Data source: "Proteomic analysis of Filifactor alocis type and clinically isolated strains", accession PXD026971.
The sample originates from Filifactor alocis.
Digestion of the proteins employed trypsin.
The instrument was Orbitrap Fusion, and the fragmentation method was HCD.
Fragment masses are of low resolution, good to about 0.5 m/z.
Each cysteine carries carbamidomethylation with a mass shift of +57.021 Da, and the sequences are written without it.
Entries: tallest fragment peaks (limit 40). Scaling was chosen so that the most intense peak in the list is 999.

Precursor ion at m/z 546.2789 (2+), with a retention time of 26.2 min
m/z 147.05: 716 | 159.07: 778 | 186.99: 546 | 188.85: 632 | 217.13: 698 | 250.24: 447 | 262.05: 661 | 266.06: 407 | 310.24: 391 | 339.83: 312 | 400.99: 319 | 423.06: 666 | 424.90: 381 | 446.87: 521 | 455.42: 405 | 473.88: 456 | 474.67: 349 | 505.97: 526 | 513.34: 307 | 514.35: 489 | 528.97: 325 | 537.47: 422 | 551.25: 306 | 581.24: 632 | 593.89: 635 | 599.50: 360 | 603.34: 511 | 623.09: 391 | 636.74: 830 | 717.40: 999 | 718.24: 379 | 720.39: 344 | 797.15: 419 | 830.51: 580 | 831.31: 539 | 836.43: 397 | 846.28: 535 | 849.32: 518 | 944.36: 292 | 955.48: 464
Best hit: M[+15.9949]NLNNTQIK
Confidence: confident
Modifications: oxidation on M1
Calculated monoisotopic mass: 1090.5441 Da
Precursor mass error: -0.8 ppm
Species: Filifactor alocis
Residues whose order the peaks leave open: N5-I8
Assignments: y1 = 147.05; b2 = 262.05; parent-H2O 2+ = 537.47; y5 = 603.34; y6 = 717.40; y6 iso1 = 718.24; y7 = 830.51; y8 = 944.36